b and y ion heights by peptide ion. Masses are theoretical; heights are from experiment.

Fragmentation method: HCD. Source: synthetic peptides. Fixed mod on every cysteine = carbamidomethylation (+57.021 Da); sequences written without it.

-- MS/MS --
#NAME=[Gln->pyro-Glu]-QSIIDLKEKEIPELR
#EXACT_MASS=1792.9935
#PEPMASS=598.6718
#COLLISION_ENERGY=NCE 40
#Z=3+
         M/Z           RA   annotation
======================================
      175.12          340           y1
      199.07           50           b2
      257.65          160         y4^2
      288.20          260           y2
      312.16           50           b3
      417.25          110           y3
      425.24           80           b4
      442.76           20         y7^2
      514.30          999           y4
      540.27           90           b5
      571.33          100         y9^2
      584.32           20        b10^2
      627.38          250           y5
      627.87          110        y10^2
      653.35           20           b6
      685.39          120        y11^2
      741.93           70        y12^2
      756.43          190           y6
      884.52          210           y7
      910.49           30           b8
     1013.56          220           y8
     1141.66           30           y9

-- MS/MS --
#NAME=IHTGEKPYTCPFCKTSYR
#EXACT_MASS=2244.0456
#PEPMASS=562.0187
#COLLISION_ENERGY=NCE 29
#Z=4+
         M/Z           RA   annotation
======================================
      175.12           44           y1
      251.15          494           b2
      263.63           11         y4^2
      327.68           22         y5^2
      338.18           22           y2
      352.20           66           b3
      407.70           33         y6^2
      425.21           77           y3
      481.23           22         y7^2
      526.26          274           y4
      527.24          274        y12^3
      529.76          406         y8^2
      538.26           66           b5
      569.94           55        y13^3
      594.28           88        b10^2
      609.77           88         y9^2
      631.96          110        y15^3
      642.81           11        b11^2
      654.36          121           y5
      660.30          263        y10^2
      665.64          999        y16^3
      711.33          132        y17^3
      716.34           33        b12^2
      741.83          132        y11^2
      790.36          450        y12^2
      796.36           22        b13^2
      814.39          110           y6
      854.40           33        y13^2
      947.43           22        y15^2
      961.46           22           y7
     1058.51           88           y8
     1218.54           22           y9

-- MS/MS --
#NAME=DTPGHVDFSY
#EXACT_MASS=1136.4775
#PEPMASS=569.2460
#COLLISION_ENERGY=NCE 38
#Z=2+
         M/Z           RA   annotation
======================================
      182.08          999           y1
      217.08          160           b2
      269.11          330           y2
      304.15           10         b6^2
      361.66           20         b7^2
      508.22          120           b5
      607.28          140           b6
      630.28           10           y5
      722.31          180           b7
      767.34           30           y6
      824.36           40           y7
      869.38           60           b8
      921.41          130           y8
      956.41           80           b9

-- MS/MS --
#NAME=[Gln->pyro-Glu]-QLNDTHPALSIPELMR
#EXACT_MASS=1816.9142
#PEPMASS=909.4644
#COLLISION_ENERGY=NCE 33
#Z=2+
         M/Z           RA   annotation
======================================
      175.12          130           y1
      225.12           20           b2
      306.16           30           y2
      339.17           90           b3
      419.24          100           y3
      454.19           70           b4
      548.29           10           y4
      555.24          170           b5
      563.82           20        y10^2
      632.35           50        y11^2
      645.34          260           y5
      682.87           20        y12^2
      692.30          250           b6
      758.42           60           y6
      789.35           20           b7
      845.45          150           y7
      860.39           60           b8
      958.54           90           y8
      973.47           40           b9
     1029.58           90           y9
     1060.51           20          b10
     1126.63          999          y10
     1173.59           30          b11
     1263.69           50          y11
     1399.69           10          b13

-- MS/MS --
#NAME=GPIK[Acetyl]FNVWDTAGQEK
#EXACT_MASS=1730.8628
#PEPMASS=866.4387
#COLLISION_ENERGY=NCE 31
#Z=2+
         M/Z           RA   annotation
======================================
      147.11           70           y1
      155.08          569           b2
      268.17          270           b3
      276.16          110           y2
      404.21           60           y3
      438.27          450           b4
      461.24          440           y4
      532.27          290           y5
      585.34          170           b5
      633.32          490           y6
      699.38           20           b6
      748.35          460           y7
      798.45          100           b7
      934.43          999           y8
     1033.49          390           y9
     1147.54          799          y10
     1294.61          949          y11
     1464.71          380          y12
     1577.80           80          y13

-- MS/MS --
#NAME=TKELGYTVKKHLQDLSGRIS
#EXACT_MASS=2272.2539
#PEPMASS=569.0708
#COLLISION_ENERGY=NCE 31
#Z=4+
         M/Z           RA   annotation
======================================
      106.05           43           y1
      110.07           32        imm H
      219.13           11           y2
      230.15          333           b2
      260.15           11         y5^2
      316.69           21         y6^2
      359.19          150           b3
      374.20           11         y7^2
      397.21           32         b7^2
      432.26          140           y4
      438.23           43         y8^2
      461.27           43        y12^3
      466.94           32        b12^3
      472.28           32           b4
      494.29           54        y13^3
      494.77           21         y9^2
      509.63           54        b13^3
      510.79           21         b9^2
      519.29          473           y5
      527.97           86        y14^3
      529.30           54           b5
      547.97          129        b14^3
      563.30          183        y10^2
      574.84           21        b10^2
      582.33           75        y15^3
      585.66           64        b15^3
      601.34          258        y16^3
      627.35          107        y11^2
      632.37          226           y6
      639.03          344        y17^3
      643.37           21        b11^2
      682.04          999        y18^3
      685.72           21        b18^3
      691.40          226        y12^2
      699.91           43        b12^2
      724.74          118        y19^3
      740.93          129        y13^2
      747.40          269           y7
      763.94           21        b13^2
      791.46          150        y14^2
      793.41           32           b7
      872.99           21        y15^2
      875.46           97           y8
      901.50          140        y16^2
      958.04           11        y17^2
      988.54           21           y9
     1125.60           32          y10

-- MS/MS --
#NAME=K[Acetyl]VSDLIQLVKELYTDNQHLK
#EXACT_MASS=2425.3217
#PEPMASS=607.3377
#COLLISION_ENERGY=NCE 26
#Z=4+
         M/Z           RA   annotation
======================================
      147.11           60           y1
      260.20           40           y2
      270.18          280           b2
      320.18           70         y5^2
      349.71           40         b6^2
      357.21           40           b3
      377.70           50         y6^2
      397.26           70           y3
      428.22          150         y7^2
      470.28           40         b8^2
      525.31           60           y4
      576.98           50        y14^3
      585.32          350           b5
      614.68           40        y15^3
      639.36          130           y5
      648.38          200        b11^2
      652.37           60        y16^3
      690.71           60        y17^3
      694.86           60        y11^2
      698.41           50           b6
      719.72          999        y18^3
      744.40          280        y12^2
      752.75           70        y19^3
      754.38          190           y6
      800.94          320        y13^2
      826.47           50           b7
      855.43          250           y7
      864.97          549        y14^2
      921.51          130        y15^2
     1018.50           70           y8

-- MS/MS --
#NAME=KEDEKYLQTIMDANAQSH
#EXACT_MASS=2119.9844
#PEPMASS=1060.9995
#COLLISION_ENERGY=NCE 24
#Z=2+
         M/Z           RA   annotation
======================================
      156.08          500           y1
      243.11          500           y2
      373.17          500           b3
      627.28          999           y6
      630.31          500           b5
      742.31          500           y7
      793.37          500           b6
      873.35          749           y8
      874.92          500        y15^2
      906.46          500           b7
      932.43          500        y16^2
      939.95          250        b16^2
      983.46          999        b17^2
      986.44          500           y9
      996.95          500        y17^2
     1034.52          500           b8
     1087.48          500          y10
     1215.54          250          y11
     1248.65          500          b10